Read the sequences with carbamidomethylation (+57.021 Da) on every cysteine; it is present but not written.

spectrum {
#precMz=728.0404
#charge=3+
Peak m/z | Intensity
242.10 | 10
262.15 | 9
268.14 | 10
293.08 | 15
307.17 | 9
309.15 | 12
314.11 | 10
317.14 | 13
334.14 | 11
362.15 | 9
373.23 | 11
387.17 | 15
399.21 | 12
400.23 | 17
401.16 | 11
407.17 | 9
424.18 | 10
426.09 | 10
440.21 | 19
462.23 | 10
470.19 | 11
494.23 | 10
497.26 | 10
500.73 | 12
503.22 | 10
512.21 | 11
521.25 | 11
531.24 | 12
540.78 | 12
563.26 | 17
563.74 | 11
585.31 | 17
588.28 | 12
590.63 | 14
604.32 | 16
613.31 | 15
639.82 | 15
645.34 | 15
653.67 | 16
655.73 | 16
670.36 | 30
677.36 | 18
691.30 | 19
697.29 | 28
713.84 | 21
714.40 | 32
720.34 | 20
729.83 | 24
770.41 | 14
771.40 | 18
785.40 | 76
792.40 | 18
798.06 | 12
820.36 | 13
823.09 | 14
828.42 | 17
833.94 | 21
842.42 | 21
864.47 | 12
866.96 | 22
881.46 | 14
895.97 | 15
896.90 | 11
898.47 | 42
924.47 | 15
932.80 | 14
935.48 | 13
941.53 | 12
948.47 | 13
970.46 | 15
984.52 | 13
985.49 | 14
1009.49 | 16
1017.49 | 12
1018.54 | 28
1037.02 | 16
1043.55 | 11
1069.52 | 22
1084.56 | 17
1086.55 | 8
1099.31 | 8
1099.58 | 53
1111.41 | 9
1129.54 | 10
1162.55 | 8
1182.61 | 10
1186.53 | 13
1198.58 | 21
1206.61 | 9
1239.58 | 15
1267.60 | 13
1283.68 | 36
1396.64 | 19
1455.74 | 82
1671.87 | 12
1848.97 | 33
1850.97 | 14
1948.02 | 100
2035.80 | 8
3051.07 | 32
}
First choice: FSTGGPNRPAIWIDTGIHSR, good, 90%
Calculated mass: 2181.1079 Da
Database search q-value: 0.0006
Protein match: Carboxypeptidase A5 (Cpa5, Q8R4H4)
Taxon: Mus musculus
Precursor neutral mass: 2181.099 Da
Order not shown by the fragments: F1-S2, T3-G5, P6-A10, T15-I17, S19-R20
Assigned peaks: 1948.02 = y18, 785.40 = y7, 898.47 = y8, 670.36 = y6, 866.96 = y15^2+, 1084.56 = y9, 881.46 = y8-NH3, 985.49 = b10, 1267.60 = b12-NH3, 399.21 = y3, 540.78 = b11-H2O^2+, 262.15 = y2

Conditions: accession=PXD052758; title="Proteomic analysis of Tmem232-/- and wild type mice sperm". The sample is from Mus musculus. Sample details: material: sperm from caudal epididymis; time: 8 weeks old; multiplexed genotypes: Tmem232 knockout and wild type. Proteins were proteolysed with trypsin. Instrument | timsTOF Pro. Charge deconvolution was applied to those fragments whose charge was readable.